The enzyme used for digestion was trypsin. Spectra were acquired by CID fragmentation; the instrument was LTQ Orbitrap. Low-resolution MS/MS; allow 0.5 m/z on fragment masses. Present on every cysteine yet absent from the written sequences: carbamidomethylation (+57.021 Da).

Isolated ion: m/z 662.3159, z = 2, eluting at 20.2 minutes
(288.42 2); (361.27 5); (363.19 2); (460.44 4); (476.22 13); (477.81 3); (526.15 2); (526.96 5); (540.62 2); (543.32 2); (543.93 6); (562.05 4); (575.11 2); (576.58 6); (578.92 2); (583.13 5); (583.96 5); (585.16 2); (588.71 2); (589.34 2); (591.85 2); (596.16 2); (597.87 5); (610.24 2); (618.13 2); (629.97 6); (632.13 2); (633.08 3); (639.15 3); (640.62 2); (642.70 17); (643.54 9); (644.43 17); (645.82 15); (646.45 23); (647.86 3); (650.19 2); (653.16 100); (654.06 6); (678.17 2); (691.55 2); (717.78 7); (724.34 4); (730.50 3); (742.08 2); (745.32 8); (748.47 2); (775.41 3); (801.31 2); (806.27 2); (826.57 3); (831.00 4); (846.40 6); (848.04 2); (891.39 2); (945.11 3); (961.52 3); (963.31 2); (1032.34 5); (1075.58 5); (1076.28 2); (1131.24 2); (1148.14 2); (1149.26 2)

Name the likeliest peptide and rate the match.
QYADTVGLDGER
Posterior probability: 99%

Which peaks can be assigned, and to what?
361.27 -> y3 | 476.22 -> y4 | 646.45 -> y6 | 745.32 -> y7 | 846.40 -> y8 | 961.52 -> y9 | 1032.34 -> y10 | 363.19 -> b3 | 562.05 -> b5-NH3 | 653.16 -> prec-H2O^2+

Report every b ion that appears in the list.
b3.

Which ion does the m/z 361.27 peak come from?
Ion y3 is the peak at m/z 361.27: the last 3 residues (GER), charge 1+.